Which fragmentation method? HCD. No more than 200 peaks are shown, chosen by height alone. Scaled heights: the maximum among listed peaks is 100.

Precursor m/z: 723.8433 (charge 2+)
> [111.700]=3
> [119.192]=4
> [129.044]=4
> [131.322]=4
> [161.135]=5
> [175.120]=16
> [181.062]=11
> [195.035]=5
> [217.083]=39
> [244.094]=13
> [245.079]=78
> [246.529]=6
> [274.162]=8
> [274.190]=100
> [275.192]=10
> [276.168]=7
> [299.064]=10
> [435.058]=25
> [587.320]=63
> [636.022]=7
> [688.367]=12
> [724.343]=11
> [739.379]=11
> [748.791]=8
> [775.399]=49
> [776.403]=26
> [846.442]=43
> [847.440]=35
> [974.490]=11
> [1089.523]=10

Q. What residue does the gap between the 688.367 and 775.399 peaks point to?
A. Peak-to-peak difference 87.032; matches serine (S), residue mass 87.032.

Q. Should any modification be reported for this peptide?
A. No reportable modification.

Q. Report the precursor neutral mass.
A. Neutral mass: 1445.672 Da; formula: (m/z − 1.00728) × 2.

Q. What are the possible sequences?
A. DELDQASTPTDVR
Confidence: 99%
Other candidates: none in contention

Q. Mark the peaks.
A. 175.120: y1, 217.083: a2, 244.094: int(DQ), 245.079: b2, 274.190: y2, 275.192: y2 isotope, 587.320: y5, 688.367: y6, 775.399: y7, 776.403: y7 isotope, 846.442: y8, 847.440: y8 isotope, 974.490: y9, 1089.523: y10

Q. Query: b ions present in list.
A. b2.

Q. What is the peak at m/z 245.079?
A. At m/z 245.079: b2, corresponding to the first 2 residues (DE), charge 1+.